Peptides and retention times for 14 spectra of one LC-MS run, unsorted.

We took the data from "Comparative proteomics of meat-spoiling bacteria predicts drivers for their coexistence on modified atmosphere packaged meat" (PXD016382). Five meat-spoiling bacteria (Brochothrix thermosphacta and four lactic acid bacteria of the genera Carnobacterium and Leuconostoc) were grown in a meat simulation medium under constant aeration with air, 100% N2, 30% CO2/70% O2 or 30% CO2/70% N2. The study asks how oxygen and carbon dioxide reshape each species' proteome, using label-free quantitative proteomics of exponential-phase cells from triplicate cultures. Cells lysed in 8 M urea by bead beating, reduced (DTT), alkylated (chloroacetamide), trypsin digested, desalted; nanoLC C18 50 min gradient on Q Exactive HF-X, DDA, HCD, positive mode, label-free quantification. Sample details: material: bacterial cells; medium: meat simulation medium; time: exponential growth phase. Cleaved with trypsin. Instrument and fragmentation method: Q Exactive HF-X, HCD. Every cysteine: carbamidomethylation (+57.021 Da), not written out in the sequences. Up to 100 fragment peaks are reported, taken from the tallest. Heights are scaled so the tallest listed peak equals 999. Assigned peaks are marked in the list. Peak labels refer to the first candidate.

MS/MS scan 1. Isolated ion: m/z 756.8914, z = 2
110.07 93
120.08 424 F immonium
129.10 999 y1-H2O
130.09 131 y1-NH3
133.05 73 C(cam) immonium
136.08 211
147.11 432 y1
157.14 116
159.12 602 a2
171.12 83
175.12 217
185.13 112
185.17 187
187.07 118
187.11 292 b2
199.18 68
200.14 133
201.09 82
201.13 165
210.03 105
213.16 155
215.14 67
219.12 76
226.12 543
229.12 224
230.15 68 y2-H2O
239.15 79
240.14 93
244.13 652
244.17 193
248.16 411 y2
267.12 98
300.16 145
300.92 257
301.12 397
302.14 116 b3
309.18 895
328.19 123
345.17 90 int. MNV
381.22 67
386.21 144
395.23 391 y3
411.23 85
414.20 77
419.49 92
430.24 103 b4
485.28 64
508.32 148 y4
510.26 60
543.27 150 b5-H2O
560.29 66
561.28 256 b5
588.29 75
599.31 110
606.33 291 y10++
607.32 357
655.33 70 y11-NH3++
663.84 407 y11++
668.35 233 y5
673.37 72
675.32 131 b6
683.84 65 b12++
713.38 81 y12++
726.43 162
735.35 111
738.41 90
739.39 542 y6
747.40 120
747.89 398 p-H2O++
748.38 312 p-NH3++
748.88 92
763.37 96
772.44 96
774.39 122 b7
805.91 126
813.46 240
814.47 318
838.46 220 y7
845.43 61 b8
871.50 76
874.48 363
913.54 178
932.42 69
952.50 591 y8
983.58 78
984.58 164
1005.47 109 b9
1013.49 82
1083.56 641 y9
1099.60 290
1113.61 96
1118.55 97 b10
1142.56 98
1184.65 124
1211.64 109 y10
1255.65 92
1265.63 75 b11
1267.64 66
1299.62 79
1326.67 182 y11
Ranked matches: {"SVDKMNVACIFTK": "99%"}
Looks chimeric with: GENLPQPGIPESFK (2+, m/z 756.90): 187.07 -> b2; 301.12 -> b3; 381.22 -> y3; 510.26 -> y4; 607.32 -> y5; 874.48 -> y8; 1099.60 -> y10
RT: 48.0 min

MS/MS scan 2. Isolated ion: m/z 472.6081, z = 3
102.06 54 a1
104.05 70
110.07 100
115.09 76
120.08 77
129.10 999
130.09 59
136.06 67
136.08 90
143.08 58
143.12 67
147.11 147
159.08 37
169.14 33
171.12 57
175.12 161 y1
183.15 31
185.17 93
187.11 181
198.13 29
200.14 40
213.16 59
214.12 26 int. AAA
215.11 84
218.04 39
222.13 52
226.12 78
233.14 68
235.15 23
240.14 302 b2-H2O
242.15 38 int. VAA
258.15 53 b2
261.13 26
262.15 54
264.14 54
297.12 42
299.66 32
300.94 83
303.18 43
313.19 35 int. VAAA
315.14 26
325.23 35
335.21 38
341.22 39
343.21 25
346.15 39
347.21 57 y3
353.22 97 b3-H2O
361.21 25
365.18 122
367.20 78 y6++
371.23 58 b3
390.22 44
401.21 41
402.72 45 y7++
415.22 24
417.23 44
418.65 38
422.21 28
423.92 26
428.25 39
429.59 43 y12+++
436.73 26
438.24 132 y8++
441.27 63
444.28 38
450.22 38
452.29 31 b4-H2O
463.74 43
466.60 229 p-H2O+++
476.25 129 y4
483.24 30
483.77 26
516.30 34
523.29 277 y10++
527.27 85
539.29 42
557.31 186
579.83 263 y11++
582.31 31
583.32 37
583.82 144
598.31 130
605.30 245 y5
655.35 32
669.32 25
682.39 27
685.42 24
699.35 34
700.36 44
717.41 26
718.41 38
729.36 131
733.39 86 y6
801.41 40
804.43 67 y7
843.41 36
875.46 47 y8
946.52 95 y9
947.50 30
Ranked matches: {"EKIVAAAKEEATR": "99%"}
RT: 27.8 min

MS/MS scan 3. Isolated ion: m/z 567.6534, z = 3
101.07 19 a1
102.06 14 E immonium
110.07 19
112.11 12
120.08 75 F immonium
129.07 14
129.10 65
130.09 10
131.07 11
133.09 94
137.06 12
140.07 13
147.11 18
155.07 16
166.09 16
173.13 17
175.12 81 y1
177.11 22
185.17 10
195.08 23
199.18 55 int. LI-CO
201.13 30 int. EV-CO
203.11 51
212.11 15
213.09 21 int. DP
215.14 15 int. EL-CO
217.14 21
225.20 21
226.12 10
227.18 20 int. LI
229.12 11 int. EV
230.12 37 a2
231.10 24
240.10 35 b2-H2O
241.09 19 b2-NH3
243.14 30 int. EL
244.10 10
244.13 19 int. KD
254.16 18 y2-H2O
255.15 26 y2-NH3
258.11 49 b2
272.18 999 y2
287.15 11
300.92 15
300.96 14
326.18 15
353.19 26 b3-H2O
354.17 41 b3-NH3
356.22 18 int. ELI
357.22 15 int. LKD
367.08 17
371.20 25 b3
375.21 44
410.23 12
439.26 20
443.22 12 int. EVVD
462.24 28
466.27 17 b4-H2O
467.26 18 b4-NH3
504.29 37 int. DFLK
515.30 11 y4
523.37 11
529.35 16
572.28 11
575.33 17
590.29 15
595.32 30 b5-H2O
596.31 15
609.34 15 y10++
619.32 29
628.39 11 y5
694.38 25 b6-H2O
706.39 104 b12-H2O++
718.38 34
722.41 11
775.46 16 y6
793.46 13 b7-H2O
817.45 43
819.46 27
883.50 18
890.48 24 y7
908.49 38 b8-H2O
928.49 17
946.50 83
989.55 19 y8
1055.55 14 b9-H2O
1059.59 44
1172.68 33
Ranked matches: {"QELIEVVDFLKDPR": "99%"}
RT: 59.1 min

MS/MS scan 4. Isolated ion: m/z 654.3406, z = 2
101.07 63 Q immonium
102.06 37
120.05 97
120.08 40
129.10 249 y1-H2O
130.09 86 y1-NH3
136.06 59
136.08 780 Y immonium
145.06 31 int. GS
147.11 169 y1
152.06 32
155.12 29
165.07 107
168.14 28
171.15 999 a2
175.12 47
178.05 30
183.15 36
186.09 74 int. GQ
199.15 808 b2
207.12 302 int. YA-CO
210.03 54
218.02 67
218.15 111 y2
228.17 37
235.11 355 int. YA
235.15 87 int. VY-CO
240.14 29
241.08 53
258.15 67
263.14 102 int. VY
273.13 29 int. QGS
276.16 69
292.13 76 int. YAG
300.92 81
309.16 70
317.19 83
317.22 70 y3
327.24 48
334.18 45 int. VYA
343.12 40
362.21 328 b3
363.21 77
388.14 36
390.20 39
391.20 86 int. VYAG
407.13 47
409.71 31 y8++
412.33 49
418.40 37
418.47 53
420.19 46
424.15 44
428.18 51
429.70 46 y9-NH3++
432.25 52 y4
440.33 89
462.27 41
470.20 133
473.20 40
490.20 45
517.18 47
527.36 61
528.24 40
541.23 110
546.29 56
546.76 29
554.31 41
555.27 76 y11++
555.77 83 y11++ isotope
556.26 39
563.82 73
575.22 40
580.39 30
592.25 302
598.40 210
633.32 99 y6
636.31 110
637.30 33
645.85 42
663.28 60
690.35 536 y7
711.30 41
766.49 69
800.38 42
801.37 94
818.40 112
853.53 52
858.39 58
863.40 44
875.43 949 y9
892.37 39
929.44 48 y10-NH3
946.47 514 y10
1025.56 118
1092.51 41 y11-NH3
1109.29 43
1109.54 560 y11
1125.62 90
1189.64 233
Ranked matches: {"VVYAGQGSNDVAK": "99%"}
RT: 29.4 min

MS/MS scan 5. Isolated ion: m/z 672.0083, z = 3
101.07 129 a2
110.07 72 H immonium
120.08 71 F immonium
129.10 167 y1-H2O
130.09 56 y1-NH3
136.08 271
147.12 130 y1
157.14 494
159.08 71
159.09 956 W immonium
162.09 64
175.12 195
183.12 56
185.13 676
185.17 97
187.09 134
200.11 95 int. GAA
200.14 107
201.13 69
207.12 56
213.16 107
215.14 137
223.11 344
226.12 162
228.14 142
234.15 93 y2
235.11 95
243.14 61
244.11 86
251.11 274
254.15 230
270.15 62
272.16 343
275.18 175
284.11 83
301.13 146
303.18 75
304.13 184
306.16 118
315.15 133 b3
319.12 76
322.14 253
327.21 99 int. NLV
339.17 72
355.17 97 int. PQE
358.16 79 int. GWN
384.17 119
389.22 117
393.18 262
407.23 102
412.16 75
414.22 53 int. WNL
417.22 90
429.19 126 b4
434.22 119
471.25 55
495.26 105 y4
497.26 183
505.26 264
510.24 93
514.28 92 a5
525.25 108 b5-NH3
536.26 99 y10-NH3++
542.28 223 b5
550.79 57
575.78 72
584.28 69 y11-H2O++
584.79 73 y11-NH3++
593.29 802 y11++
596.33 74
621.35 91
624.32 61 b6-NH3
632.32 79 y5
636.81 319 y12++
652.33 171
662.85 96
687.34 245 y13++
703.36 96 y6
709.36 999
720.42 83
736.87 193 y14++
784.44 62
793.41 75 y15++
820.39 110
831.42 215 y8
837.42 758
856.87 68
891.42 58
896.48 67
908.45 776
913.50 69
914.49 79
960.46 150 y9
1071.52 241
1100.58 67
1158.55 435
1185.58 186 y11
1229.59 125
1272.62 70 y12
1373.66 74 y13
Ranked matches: {"AGWNLVTSPQEGAAHNFSK": "99%"}
Looks chimeric with: IASYAQGFAQMR (2+, m/z 671.84): 175.12 -> y1; 185.13 -> b2; 272.16 -> b3; 306.16 -> y2; 434.22 -> y3; 505.26 -> y4; 652.33 -> y5; 709.36 -> y6; 837.42 -> y7; 908.45 -> y8; 1071.52 -> y9; 1158.55 -> y10; 1229.59 -> y11
RT: 45.1 min

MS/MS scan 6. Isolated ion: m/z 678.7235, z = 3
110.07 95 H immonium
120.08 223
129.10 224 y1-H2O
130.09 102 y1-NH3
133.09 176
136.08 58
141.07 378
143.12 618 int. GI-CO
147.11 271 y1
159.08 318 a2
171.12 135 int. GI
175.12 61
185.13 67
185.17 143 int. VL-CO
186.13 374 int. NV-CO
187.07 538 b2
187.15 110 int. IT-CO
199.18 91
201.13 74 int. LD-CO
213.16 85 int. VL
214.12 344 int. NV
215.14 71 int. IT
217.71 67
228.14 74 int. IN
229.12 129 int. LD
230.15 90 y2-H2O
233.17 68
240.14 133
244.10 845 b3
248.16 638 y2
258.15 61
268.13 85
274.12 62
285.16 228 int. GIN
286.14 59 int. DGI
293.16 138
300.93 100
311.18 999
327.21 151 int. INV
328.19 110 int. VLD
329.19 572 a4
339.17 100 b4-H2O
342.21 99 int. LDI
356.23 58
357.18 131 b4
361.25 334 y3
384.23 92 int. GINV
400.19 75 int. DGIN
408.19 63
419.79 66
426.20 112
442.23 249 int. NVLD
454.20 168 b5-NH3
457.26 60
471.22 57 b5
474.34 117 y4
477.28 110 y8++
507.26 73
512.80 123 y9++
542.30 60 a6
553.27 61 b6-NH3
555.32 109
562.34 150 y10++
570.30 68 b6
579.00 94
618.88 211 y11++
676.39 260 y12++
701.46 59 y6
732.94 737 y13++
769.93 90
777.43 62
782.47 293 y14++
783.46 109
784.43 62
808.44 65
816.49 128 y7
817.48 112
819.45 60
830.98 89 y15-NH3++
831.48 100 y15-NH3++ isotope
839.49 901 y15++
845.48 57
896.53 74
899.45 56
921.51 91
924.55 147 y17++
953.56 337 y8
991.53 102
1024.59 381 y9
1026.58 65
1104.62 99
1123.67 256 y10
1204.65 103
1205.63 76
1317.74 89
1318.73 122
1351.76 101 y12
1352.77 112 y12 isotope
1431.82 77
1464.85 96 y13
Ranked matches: {"ADGINVLDIVAHDNLIITK": "99%"}
RT: 62.0 min

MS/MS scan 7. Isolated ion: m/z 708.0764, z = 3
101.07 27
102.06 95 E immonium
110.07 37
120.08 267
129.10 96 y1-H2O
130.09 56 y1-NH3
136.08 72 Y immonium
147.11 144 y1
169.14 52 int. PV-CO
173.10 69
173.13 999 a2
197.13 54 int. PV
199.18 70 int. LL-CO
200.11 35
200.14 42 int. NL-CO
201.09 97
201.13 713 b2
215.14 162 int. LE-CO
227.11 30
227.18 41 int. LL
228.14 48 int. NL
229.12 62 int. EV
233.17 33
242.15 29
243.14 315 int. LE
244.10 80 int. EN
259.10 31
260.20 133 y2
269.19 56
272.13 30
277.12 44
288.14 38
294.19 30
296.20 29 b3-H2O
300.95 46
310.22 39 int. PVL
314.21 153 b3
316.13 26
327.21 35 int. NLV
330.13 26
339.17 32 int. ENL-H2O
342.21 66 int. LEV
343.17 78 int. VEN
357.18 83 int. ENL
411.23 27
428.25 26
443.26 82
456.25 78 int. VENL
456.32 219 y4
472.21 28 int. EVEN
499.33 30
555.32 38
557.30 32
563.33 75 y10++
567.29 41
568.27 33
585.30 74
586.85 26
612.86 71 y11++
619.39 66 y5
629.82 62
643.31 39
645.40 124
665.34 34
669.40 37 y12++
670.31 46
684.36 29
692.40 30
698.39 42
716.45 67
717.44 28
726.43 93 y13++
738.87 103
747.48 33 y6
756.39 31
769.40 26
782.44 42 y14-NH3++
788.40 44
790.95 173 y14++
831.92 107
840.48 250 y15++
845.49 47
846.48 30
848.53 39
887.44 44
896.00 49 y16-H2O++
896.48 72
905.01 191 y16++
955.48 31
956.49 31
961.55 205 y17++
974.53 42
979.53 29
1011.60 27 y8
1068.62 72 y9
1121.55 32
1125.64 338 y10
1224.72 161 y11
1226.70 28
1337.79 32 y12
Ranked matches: {"SLLEVENLVGGYTKYPVLK": "99%"}
RT: 59.2 min

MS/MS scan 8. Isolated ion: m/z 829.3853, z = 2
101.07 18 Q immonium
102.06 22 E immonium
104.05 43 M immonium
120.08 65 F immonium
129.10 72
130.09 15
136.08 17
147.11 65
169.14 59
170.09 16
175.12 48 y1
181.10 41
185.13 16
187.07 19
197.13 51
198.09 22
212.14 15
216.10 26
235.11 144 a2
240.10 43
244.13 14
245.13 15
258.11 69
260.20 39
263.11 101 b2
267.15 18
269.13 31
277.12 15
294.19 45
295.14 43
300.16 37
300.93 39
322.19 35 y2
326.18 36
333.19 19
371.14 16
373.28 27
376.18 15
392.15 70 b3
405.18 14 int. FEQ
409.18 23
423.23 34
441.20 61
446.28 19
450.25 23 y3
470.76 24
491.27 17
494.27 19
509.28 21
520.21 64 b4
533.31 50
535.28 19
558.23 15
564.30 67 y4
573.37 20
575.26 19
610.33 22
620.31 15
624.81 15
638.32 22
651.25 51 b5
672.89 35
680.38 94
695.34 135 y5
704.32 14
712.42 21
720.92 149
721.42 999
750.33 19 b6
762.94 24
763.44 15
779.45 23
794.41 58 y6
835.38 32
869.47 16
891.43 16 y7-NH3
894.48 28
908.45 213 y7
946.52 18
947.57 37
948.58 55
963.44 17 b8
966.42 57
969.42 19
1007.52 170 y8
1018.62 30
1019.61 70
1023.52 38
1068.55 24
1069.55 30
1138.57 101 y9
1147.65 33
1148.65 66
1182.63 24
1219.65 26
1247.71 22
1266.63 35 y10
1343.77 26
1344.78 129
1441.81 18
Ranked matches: {"DFEQMVNVMNQFR": "99%"}
Looks chimeric with: GGTPPVEAGAFVAELIK (2+, m/z 828.47): 147.11 -> y1; 216.10 -> b3; 260.20 -> y2; 373.28 -> y3; 509.28 -> b6; 573.37 -> y5; 947.57 -> y9; 1147.65 -> y11; 1343.77 -> y13
RT: 62.4 min

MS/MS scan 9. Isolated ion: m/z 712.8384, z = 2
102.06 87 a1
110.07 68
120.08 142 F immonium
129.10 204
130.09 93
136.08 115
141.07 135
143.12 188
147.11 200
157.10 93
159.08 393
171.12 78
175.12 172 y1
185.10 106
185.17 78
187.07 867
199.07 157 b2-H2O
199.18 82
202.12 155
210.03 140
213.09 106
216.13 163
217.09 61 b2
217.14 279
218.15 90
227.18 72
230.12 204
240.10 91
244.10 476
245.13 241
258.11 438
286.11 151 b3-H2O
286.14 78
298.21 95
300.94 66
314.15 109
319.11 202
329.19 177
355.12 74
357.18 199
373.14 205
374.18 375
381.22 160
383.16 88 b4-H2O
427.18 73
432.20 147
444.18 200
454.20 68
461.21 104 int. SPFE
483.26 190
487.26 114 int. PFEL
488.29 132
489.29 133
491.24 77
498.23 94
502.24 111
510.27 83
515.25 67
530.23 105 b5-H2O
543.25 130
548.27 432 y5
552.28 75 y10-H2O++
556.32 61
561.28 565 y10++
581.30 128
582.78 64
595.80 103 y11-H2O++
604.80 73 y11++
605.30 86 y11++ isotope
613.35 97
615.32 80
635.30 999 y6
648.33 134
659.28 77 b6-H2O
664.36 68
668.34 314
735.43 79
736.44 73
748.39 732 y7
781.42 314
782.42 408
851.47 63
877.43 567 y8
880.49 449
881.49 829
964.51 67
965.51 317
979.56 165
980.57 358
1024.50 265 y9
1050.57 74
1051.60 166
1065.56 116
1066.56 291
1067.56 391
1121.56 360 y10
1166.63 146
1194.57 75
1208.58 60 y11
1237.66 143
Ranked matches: {"ESSPFELSGGQMR": "99%"}
RT: 45.5 min

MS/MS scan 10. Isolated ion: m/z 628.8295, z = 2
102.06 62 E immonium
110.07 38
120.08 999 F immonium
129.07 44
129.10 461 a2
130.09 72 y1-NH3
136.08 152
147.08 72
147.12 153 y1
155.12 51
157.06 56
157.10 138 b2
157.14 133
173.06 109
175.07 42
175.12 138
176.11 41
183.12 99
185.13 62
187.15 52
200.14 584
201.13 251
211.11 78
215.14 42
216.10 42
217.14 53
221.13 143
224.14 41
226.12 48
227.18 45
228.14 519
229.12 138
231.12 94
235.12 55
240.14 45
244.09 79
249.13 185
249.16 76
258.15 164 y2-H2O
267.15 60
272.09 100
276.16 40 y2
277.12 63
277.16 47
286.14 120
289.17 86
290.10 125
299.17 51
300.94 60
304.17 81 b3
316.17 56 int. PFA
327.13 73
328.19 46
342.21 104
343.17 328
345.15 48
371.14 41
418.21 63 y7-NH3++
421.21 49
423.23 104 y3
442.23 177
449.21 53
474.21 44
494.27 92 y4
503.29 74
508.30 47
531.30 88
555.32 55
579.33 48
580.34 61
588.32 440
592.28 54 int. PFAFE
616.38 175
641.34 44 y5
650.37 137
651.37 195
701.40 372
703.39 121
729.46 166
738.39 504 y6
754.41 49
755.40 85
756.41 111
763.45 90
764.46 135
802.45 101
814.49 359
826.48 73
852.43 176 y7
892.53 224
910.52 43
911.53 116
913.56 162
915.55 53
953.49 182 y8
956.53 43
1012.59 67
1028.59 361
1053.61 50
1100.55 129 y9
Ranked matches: {"GVFTNPFAFEK": "99%"}
Looks chimeric with: NLDVILGLENR (2+, m/z 628.36): 175.12 -> y1; 228.14 -> b2; 289.17 -> y2; 343.17 -> b3; 442.23 -> b4; 531.30 -> y4; 555.32 -> b5; 588.32 -> y5; 701.40 -> y6; 814.49 -> y7; 913.56 -> y8; 1028.59 -> y9
RT: 56.4 min

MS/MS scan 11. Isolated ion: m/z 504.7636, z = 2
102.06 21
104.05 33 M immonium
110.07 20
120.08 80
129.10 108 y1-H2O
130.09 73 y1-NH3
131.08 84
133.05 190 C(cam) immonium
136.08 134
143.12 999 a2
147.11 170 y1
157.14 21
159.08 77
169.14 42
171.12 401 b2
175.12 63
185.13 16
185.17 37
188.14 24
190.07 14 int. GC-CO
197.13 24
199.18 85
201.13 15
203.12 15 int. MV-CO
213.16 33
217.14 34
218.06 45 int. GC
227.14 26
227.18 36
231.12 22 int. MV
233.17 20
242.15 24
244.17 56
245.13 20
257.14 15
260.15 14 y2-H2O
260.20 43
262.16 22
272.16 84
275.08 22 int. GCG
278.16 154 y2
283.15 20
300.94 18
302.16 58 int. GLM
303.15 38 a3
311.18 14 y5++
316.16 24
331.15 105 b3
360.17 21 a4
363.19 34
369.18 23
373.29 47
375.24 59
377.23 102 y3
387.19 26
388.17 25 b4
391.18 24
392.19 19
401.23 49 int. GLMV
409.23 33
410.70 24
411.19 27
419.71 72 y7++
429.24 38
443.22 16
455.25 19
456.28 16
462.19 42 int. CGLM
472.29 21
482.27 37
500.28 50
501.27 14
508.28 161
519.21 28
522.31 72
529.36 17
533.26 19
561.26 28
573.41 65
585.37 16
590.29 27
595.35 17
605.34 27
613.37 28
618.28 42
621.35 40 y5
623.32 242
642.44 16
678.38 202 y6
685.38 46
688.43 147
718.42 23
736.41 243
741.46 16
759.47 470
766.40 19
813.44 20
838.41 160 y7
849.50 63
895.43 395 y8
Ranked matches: {"LGCGLMVMK": "99%"}
Looks chimeric with: SAIIDVYAR (2+, m/z 504.29): 159.08 -> b2; 175.12 -> y1; 272.16 -> b3; 409.23 -> y3; 500.28 -> b5; 623.32 -> y5; 736.41 -> y6; 849.50 -> y7
RT: 46.0 min

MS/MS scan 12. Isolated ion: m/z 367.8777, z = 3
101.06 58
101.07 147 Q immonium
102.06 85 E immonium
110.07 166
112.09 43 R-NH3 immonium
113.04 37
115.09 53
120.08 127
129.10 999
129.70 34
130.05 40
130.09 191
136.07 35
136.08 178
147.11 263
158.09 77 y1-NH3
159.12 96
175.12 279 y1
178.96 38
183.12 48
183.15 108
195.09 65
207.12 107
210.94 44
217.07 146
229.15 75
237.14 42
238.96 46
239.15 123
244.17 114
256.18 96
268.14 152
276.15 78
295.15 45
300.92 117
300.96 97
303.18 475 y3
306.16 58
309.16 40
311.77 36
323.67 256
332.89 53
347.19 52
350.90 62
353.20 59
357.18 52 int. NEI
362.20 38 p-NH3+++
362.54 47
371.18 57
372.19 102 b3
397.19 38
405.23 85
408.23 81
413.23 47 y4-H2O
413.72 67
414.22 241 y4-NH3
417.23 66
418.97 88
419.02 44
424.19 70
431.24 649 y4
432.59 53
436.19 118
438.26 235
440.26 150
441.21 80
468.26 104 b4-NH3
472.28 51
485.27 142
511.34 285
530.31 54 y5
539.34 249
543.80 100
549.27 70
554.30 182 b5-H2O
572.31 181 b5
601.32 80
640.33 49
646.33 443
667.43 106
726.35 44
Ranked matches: {"KNEISVQGAR": "99%"}
RT: 26.1 min

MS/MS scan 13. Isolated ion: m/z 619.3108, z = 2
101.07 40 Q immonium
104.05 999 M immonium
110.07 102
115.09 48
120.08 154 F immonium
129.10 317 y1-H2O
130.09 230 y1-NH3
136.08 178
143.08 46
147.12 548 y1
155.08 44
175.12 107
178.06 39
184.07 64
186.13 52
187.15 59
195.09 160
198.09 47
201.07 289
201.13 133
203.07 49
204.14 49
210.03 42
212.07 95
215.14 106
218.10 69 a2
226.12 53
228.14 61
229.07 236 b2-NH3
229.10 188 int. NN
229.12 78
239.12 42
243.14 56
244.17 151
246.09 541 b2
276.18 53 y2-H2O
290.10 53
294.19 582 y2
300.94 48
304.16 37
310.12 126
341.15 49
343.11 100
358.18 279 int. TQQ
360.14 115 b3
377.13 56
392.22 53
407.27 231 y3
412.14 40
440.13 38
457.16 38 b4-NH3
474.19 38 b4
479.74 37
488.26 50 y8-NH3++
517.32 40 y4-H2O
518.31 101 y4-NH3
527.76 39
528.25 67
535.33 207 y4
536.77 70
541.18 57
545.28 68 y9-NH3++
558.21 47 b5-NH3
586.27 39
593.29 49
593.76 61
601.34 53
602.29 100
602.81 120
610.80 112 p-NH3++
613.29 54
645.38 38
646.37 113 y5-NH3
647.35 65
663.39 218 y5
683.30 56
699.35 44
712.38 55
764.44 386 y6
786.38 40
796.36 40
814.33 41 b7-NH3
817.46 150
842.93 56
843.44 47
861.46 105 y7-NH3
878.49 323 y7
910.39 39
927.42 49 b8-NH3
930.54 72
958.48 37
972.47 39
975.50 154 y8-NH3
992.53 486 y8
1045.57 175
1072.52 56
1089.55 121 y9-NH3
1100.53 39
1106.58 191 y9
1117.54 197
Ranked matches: {"MNNNTQQLFK": "99%"}
RT: 38.3 min

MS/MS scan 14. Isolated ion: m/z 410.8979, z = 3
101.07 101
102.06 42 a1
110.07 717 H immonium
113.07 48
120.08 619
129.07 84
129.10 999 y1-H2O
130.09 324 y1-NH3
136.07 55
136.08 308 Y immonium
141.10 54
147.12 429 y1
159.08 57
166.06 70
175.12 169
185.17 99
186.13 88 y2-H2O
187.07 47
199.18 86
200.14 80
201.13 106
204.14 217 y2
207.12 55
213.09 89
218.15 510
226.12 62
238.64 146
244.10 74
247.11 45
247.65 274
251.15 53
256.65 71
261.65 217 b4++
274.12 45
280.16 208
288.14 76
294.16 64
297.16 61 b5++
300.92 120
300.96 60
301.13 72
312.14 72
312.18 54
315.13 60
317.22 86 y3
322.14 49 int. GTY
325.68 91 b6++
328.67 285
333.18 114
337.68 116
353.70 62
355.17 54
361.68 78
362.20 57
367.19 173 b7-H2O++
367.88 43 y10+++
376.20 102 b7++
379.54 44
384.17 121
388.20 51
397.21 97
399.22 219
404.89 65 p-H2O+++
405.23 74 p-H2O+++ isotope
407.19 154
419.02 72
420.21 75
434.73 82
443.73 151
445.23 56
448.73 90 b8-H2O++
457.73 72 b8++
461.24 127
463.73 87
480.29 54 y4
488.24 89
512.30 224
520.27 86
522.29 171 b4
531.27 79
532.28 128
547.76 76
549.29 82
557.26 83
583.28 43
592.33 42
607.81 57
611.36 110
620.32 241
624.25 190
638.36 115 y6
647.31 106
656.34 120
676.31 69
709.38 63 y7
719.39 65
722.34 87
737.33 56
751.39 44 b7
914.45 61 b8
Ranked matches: {"ERVHAGTYLGK": "99%"}
Looks chimeric with: QYHPDINKDAGADAK (4+, m/z 411.46): 218.15 -> y2; 333.18 -> y3; 461.24 -> y5; 532.28 -> y6; 647.31 -> y7
RT: 26.5 min